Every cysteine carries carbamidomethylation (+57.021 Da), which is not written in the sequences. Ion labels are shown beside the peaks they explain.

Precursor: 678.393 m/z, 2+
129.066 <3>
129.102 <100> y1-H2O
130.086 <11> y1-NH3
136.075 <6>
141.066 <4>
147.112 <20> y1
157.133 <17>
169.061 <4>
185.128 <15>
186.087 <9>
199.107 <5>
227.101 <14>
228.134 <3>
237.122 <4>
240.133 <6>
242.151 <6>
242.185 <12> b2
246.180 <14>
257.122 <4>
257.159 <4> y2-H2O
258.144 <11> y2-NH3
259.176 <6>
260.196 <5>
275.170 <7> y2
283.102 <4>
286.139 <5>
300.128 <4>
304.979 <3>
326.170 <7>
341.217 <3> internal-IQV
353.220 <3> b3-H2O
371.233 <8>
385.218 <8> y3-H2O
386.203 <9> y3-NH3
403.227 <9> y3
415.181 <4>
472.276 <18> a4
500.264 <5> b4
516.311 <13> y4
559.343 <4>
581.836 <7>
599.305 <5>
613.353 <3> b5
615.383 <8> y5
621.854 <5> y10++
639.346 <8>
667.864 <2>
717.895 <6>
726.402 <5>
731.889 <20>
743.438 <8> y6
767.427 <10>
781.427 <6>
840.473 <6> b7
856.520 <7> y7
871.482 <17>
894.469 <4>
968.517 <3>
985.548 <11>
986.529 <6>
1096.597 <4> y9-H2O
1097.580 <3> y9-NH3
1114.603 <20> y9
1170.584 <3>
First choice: LKEEIQVLQQK
Est. probability: 0.99
Formula: C60H106N16O19
Monoisotopic mass: 1354.7820 Da
Matched intensity: 52%
Bonds covered: 9 of 10
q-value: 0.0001
Protein: Ubiquitin carboxyl-terminal hydrolase 28 (Usp28, Q5I043)
Location: 416-426
Taxon: Mus musculus
Neutral mass: 1354.771 Da

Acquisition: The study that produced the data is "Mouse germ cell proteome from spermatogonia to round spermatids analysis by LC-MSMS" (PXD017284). Organism of origin: Mus musculus. Sample conditions: material: male germ cells; fraction: fraction 2. The proteins had been digested by trypsin. Instrument and fragmentation method: Q Exactive HF, HCD.